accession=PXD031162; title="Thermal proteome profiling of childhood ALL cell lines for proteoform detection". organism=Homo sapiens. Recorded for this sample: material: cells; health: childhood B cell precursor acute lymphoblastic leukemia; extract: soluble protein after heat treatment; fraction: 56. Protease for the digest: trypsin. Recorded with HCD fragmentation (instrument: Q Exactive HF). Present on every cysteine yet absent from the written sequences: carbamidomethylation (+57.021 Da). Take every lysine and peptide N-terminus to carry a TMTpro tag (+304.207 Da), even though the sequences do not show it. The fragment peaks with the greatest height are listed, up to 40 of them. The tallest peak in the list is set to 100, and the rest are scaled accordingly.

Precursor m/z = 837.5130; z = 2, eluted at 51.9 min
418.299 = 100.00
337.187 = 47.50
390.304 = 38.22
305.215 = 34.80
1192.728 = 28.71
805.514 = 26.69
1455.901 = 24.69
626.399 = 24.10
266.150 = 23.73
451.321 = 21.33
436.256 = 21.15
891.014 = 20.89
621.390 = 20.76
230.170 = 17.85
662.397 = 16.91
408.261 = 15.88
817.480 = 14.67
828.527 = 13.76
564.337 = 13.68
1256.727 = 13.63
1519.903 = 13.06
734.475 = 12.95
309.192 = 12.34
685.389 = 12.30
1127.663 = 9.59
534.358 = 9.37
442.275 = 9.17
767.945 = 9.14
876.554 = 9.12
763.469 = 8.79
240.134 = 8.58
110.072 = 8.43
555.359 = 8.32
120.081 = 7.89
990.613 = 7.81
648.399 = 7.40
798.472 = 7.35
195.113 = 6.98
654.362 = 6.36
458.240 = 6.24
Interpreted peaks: 451.321 y1 +K | 685.389 y3 +SM(ox) | 798.472 y4 +I | 1256.727 y8 | 418.299 b1 +L | 763.469 b4 +PFT | 876.554 b5 +I | 534.358 y2-CH4SO | 621.390 y3-CH4SO | 734.475 y4-CH4SO | 1192.728 y8-CH4SO | 390.304 a1 | 805.514 parent-CH4SO^2 | 120.081 F immonium | 305.215 cleaved tag
Leading candidate: LPFTIISM(ox)K
How sure: near certain
Lower-ranked matches: none found
Formula: C66[13C]14H134N12[15N]4O19S | Mass error: +1.9 ppm | Matched intensity: 49% | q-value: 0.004 | Protein match: DNA nucleotidylexotransferase (DNTT, P04053) | Position in protein: 201-209 | Protein's organism: Homo sapiens | Cleavage: one end was not made by the enzyme